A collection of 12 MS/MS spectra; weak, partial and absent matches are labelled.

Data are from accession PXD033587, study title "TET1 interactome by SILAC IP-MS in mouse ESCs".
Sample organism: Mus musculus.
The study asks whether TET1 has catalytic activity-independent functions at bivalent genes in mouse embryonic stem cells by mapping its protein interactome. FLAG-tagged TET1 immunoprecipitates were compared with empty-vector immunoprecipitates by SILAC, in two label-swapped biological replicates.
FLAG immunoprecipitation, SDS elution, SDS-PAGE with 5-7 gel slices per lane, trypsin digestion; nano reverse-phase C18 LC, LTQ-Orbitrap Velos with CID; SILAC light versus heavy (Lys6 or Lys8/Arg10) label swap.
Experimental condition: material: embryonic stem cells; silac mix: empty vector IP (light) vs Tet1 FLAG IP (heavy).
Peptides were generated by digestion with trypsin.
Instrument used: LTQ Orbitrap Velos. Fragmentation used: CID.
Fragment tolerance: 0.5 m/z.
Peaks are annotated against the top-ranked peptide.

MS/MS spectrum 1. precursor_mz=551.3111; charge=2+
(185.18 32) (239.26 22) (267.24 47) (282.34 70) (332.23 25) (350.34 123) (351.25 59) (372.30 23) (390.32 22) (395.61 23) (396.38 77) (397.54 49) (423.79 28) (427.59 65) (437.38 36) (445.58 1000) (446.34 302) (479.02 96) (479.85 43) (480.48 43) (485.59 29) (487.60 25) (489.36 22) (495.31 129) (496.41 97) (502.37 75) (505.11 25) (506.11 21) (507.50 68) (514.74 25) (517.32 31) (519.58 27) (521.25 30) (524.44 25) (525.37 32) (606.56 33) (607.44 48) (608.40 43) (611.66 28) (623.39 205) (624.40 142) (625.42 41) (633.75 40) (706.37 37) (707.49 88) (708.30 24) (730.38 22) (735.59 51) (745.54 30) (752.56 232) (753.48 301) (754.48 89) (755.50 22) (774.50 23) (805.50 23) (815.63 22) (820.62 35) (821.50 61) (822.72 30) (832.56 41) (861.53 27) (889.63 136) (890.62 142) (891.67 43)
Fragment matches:
445.58	y7^2
752.56	y6
623.39	y5
889.63	y7
495.31	y4
350.34	b3
396.38	y3
282.34	y2
607.44	b5
706.37	b6
820.62	b7
332.23	b3-H2O
Leading candidate: VIHEQVNPR(+10) (prob. 0.99)
Modifications: a heavy SILAC label on R9
Precursor error: +10.0 ppm
Matched intensity: 43%
Cleavages seen: 6 of 8
Protein's organism: Mus musculus
Order not shown by the fragments: V1-I2, P8-R9

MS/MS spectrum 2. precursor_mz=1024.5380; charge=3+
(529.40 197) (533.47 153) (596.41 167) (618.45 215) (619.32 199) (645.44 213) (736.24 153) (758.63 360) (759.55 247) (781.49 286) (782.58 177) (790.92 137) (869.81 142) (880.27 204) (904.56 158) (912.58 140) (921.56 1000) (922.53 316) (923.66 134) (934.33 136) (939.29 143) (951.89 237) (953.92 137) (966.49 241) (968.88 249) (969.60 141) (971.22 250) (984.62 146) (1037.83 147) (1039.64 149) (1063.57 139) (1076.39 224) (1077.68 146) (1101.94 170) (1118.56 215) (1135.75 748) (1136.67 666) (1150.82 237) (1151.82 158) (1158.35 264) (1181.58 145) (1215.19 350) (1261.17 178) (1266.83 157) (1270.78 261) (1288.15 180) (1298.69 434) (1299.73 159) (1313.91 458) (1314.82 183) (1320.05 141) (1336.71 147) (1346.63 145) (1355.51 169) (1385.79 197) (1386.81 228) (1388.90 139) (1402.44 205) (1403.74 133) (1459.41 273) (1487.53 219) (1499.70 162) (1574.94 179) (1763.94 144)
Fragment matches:
921.56	y7
1135.75	y9
1136.67	y9+i
1313.91	b11
1298.69	y10
758.63	y6
922.53	y7+i
1459.41	b25^2 or y25-H2O^2
1150.82	b10
1076.39	b19^2
1402.44	b24^2
880.27	y15^2
1385.79	y11
529.40	y4
1314.82	b11+i
1355.51	y23^2
1299.73	y10+i
904.56	y7-NH3
1151.82	b10+i
533.47	b5
1037.83	b9
Leading candidate: K(+8)LLGLPEDYLYGQSTSYLTYNDFINK(+8) (prob. 0.99)
Modifications: a heavy SILAC label on K1 and a heavy SILAC label on K26
Precursor error: +13.4 ppm
Matched intensity: 46%
Cleavages seen: 12 of 25
Protein's organism: Mus musculus
Order not shown by the fragments: K1-L3, G4-L5, P6-Y9, G12-T15, L18-T19, N21-D22, F23-I24, N25-K26

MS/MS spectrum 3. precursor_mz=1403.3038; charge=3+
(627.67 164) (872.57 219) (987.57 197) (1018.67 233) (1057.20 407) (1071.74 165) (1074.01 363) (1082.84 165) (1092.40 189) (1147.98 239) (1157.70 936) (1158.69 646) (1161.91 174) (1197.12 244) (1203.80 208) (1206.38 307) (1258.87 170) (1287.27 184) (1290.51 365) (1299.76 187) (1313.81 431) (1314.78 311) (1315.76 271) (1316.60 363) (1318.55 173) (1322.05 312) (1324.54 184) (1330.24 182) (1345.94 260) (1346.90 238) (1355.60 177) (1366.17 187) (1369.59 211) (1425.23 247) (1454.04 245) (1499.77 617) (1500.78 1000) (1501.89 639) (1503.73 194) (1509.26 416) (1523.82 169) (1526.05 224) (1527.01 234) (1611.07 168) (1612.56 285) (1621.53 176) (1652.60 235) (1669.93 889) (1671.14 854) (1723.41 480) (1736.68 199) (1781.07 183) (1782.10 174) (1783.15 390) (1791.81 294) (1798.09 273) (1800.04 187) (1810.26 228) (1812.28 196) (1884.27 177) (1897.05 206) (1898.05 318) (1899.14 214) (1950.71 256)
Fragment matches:
1157.70	y10
1669.93	y16
1158.69	y10+i
1499.77	y14
1313.81	y12
1290.51	b12
1074.01	b20-H2O^2
1314.78	y12+i
1206.38	b22^2
1798.09	y17
1950.71	b18
1197.12	b22-H2O^2
1810.26	y34^2
1526.05	b29^2
872.57	b8
1897.05	y18
987.57	b9
1884.27	b36^2
1082.84	b20^2
Leading candidate: DYGPRPDADSESDNSDNN(deam)TIFVQGLGEGVSTDQVGEFFK (prob. 0.30) / DYGPRPDADSESDNSDN(deam)NTIFVQGLGEGVSTDQVGEFFK (prob. 0.25) / DYGPRPDADSESDN(deam)SDNNTIFVQGLGEGVSTDQVGEFFK (prob. 0.25) / DYGPRPDADSESDNSDNNTIFVQGLGEGVSTDQVGEFFK at M+1 (prob. 0.05)
Protein's organism: Mus musculus

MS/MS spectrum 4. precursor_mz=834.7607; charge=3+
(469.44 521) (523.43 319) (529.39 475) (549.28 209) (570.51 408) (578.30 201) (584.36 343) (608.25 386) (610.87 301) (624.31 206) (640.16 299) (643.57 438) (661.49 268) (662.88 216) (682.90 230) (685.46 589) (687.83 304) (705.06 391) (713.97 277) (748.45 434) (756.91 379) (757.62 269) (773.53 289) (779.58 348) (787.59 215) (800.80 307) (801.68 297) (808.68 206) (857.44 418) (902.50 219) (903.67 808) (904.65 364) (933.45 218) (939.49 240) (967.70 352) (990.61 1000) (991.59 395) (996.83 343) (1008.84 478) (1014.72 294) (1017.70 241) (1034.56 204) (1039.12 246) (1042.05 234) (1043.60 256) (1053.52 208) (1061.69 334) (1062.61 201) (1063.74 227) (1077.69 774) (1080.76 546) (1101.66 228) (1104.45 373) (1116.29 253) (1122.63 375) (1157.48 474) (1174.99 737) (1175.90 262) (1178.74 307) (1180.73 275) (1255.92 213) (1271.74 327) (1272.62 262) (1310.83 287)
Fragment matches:
990.61	y9
903.67	y8
1077.69	y10
1174.99	b22^2
685.46	y6
1080.76	b10
469.44	y4
570.51	y5
991.59	y9+i
756.91	b14^2
904.65	y8+i
800.80	b15^2
1178.74	y11
661.49	b6-H2O
1116.29	b21-H2O^2
1017.70	b19^2
1063.74	b10-NH3
662.88	b12^2
Leading candidate: LK(+8)DLNSQADSLMTSSAFDTSQVK(+8) (prob. 0.90)
Modifications: a heavy SILAC label on K2 and a heavy SILAC label on K23
Precursor error: +12.5 ppm
Matched intensity: 38%
Cleavages seen: 9 of 22
Protein's organism: Mus musculus
Order not shown by the fragments: L1-S10, L11-M12, A16-F17, S20-V22

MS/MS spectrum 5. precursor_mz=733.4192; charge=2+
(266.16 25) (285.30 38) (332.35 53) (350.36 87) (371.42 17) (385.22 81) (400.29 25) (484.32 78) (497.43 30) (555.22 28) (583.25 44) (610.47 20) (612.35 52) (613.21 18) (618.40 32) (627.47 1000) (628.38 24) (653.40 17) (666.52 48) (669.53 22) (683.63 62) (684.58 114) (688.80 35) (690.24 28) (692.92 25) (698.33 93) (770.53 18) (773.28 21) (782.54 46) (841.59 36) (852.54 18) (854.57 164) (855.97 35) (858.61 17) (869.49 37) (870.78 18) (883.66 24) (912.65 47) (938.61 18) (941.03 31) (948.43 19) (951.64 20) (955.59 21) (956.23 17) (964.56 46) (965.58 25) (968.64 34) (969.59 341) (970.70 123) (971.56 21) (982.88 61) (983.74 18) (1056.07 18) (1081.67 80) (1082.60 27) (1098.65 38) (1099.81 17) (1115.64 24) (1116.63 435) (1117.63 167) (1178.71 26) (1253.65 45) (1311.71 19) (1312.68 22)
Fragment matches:
627.47	y11^2
1116.63	y10
969.59	y9
1117.63	y10+i
854.57	y8
970.70	y9+i
684.58	y6
350.36	b3
385.22	y3
1081.67	b10
484.32	y4
332.35	b3-H2O
612.35	b5
666.52	y6-H2O
782.54	b7
964.56	b9-H2O
1253.65	y11
1098.65	y10-H2O
497.43	b4
1082.60	b10+i
965.58	b9-H2O+i
266.16	y2-H2O
883.66	b8
669.53	b6
1311.71	b12
613.21	b5+i
1099.81	y10-H2O+i
Leading candidate: VLHFDGITVVTEK(+8) (prob. 0.99)
Modifications: a heavy SILAC label on K13
Precursor error: +11.6 ppm
Matched intensity: 75%
Cleavages seen: 10 of 12
Protein's organism: Mus musculus
Order not shown by the fragments: V1-L2, T11-E12

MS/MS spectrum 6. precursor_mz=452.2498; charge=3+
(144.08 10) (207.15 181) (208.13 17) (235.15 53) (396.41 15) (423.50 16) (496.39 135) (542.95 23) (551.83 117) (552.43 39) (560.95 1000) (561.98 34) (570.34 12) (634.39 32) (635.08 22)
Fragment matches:
560.95	y9^2
207.15	a2
496.39	y8^2
551.83	y9-H2O^2
235.15	b2
634.39	y10^2
Leading candidate: SFETVLDEIR(+10)K(+8) (prob. 0.90)
Modifications: a heavy SILAC label on R10 and a heavy SILAC label on K11
Precursor error: +1.2 ppm
Matched intensity: 89%
Cleavages seen: 3 of 10
Protein's organism: Mus musculus
Order not shown by the fragments: T4-K11

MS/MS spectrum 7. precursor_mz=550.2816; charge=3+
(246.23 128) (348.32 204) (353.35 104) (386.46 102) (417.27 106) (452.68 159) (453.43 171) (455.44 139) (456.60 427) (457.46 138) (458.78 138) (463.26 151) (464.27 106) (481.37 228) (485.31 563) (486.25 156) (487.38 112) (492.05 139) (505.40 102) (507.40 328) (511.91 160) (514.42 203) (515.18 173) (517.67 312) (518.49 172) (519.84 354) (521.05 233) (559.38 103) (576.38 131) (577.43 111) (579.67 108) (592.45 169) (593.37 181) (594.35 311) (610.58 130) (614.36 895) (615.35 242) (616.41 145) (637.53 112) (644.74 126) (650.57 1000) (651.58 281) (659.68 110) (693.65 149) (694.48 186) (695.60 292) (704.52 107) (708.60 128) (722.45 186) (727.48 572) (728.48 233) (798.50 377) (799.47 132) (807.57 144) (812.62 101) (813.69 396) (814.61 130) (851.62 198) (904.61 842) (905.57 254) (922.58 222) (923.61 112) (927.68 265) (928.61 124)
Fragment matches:
614.36	y4
727.48	y5
485.31	y3
798.50	y6
507.40	y12^3
594.35	b5
615.35	y4+i
728.48	y5+i
481.37	b4
922.58	b8
348.32	y2
722.45	b6
486.25	y3+i
799.47	y6+i
923.61	b8+i
Leading candidate: ER(+10)GQLQEAIEHYR(+10) (prob. 0.99)
Modifications: a heavy SILAC label on R2 and a heavy SILAC label on R13
Precursor error: -0.1 ppm
Matched intensity: 33%
Cleavages seen: 9 of 12
Protein's organism: Mus musculus
Order not shown by the fragments: R2-Q4, Y12-R13

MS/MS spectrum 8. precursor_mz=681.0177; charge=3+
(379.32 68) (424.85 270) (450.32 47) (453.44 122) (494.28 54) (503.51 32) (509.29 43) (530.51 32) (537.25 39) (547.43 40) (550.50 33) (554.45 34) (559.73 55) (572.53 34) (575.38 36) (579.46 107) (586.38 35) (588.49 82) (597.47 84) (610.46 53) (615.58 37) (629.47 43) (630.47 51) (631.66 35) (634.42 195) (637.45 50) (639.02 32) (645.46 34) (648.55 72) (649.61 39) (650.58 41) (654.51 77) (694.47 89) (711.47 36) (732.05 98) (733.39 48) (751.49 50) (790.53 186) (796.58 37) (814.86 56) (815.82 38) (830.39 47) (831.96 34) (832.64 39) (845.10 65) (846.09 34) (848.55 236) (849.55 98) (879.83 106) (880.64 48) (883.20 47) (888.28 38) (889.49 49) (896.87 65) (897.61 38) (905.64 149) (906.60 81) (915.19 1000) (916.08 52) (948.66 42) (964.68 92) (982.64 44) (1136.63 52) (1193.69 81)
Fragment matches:
915.19	y18^2
424.85	y8^2
848.55	y8
905.64	y9
453.44	y9^2
579.46	b5
879.83	y17^2
732.05	y15^2
849.55	y8+i
964.68	y19^2
694.47	y6
597.47	y5 or b12^2
588.49	b12-H2O^2
1193.69	b12
906.60	y9+i
379.32	y3
1136.63	b11
751.49	y7
450.32	y4
948.66	b9
547.43	y11^2
796.58	b16^2
Leading candidate: IVAER(+10)PGTNSTGPGPM(ox)APPR(+10) (prob. 0.99)
Modifications: a heavy SILAC label on R5, oxidation on M16 and a heavy SILAC label on R20
Precursor error: -0.6 ppm
Matched intensity: 59%
Cleavages seen: 11 of 19
Protein's organism: Mus musculus
Order not shown by the fragments: E4-R5, P6-N9, S10-T11, P15-M16, P18-R20

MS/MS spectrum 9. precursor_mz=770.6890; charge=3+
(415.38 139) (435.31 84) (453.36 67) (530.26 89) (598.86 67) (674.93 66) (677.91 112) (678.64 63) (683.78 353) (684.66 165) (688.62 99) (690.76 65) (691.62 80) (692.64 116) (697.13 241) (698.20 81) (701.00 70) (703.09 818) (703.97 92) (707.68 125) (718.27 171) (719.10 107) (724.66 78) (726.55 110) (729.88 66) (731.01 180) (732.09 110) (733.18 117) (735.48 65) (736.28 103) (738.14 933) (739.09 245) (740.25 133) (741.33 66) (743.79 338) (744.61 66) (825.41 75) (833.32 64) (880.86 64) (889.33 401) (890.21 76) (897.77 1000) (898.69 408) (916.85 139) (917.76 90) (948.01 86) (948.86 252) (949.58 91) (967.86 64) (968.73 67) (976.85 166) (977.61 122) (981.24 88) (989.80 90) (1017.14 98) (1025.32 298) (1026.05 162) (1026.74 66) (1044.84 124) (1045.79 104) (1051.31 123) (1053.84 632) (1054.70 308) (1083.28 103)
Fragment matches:
897.77	y16^2
738.14	b15^2
703.09	y20^3 or y12^2
1053.84	y20^2
683.78	y19^3
1025.32	y19^2 or b20^2
948.86	b18^2
976.85	b19^2 or y18^2
415.38	y4
948.01	y17^2
598.86	y16^3
674.93	y11^2
Leading candidate: GM(ox)GPGTPAGYGRGR(me)EEYEGPNK (prob. 0.15) / GM(ox)GPGTPAGYGR(me)GREEYEGPNK (prob. 0.15) / GM(ox)GPGTPAGYGRGREE(me)YEGPNK (prob. 0.05)
Too few site-determining ions to place the modification firmly.

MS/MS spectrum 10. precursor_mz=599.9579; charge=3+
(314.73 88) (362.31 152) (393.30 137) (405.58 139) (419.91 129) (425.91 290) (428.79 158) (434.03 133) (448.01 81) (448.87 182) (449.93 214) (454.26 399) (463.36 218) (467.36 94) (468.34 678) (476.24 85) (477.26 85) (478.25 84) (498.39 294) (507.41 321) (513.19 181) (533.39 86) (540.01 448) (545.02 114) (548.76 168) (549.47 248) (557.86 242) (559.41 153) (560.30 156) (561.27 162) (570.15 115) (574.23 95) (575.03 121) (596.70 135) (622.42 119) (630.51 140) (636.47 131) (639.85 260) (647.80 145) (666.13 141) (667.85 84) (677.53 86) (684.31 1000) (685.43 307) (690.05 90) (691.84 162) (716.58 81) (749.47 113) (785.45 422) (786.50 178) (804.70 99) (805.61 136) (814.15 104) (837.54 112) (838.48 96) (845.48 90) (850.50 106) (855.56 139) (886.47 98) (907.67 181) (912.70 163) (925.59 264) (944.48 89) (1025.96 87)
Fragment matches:
684.31	y6
468.34	y4
785.45	y7
507.41	b9^2
685.43	y6+i
557.86	b10^2
786.50	y7+i
666.13	b12^2
855.56	b7
886.47	y8
476.24	b4-H2O
Leading candidate: ELHNTPYGTTSEPSEK(+8) (prob. 0.65)

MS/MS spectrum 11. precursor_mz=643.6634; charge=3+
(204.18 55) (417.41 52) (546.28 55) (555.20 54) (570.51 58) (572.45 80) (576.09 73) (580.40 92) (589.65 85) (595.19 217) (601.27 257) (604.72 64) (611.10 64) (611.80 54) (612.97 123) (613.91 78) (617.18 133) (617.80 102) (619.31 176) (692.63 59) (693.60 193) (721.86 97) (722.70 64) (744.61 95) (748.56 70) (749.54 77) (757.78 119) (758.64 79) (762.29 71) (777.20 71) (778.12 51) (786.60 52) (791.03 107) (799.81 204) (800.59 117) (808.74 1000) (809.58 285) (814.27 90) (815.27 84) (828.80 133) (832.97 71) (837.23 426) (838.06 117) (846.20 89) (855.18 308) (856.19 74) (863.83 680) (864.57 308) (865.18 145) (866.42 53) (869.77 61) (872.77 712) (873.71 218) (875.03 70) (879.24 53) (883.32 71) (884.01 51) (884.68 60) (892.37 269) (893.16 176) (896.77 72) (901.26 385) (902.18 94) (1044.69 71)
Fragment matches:
808.74	y15^2
872.77	y16^2
863.83	b15^2
892.37	b16^2
601.27	y11^2
595.19	b16^3
693.60	y13^2
619.31	b11-H2O^2
757.78	y14^2
814.27	b14^2
1044.69	y10
692.63	b12^2
204.18	y2
546.28	y5
417.41	y4
Leading candidate: K(cam)QTENARPSGEKENVGK (prob. 0.15) / KQTE(cam)NARPSGEKENVGK (prob. 0.15) / KQTENARPSGE(cam)KENVGK (prob. 0.15) / KQTENARPSGEK(cam)ENVGK (prob. 0.10)
Too few site-determining ions to place the modification firmly.

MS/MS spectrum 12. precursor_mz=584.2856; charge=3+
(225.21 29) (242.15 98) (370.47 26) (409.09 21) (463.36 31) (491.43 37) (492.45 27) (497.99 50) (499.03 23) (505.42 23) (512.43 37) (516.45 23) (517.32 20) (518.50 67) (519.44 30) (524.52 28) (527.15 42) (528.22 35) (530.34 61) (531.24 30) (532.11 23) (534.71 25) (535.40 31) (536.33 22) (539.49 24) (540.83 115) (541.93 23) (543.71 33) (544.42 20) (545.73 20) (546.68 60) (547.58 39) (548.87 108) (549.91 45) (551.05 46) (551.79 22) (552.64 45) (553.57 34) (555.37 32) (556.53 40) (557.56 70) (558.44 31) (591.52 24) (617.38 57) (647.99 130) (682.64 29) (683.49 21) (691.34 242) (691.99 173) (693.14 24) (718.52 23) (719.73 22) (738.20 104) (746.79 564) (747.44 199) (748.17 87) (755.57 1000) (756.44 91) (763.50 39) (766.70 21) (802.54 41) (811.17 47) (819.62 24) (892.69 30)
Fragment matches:
755.57	y14^2
746.79	y14-H2O^2 or y14-NH3^2
691.34	y13^2
647.99	y12^2
540.83	y15-H2O^3
242.15	b2
530.34	y5
617.38	y6
Leading candidate: LQQSLQQGNHSSGSNR(+10) (prob. 0.99)
Modifications: a heavy SILAC label on R16
Precursor error: -1.8 ppm
Matched intensity: 49%
Cleavages seen: 5 of 15
Protein's organism: Mus musculus
Order not shown by the fragments: L1-Q2, L5-H10, S12-R16